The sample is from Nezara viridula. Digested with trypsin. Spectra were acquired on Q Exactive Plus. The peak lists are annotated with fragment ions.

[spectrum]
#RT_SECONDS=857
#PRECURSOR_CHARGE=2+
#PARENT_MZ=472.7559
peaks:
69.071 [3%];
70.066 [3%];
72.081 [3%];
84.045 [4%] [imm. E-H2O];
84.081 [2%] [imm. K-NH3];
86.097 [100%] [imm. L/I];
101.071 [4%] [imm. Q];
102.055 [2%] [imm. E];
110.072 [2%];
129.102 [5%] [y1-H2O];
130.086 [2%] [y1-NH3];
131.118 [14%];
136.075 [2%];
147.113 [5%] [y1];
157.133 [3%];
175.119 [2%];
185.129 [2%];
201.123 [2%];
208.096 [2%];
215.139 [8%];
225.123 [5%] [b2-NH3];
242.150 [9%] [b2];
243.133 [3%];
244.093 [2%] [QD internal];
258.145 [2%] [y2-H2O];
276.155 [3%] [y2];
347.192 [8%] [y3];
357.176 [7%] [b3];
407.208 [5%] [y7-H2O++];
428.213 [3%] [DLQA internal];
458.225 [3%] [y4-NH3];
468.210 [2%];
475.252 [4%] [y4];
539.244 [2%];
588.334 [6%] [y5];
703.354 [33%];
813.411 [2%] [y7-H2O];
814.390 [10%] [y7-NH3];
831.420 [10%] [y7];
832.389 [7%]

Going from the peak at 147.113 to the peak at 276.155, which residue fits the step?
The gap equals 129.042 and corresponds to glutamate (E), which has a residue mass of 129.043.

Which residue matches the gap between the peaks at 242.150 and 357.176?
The distance between the peaks is 115.026, which fits the residue mass of aspartate (D), 115.027.

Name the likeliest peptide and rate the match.
IQDLQAEK (0.99)

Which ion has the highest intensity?
Peak m/z 86.097 -> imm. L/I: the immonium ion of leucine or isoleucine.

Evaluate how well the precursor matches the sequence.
Calc. m/z 472.7560, error -0.2 ppm.

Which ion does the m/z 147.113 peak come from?
The ion y1 accounts for m/z 147.113: the last residue (K), charge 1+.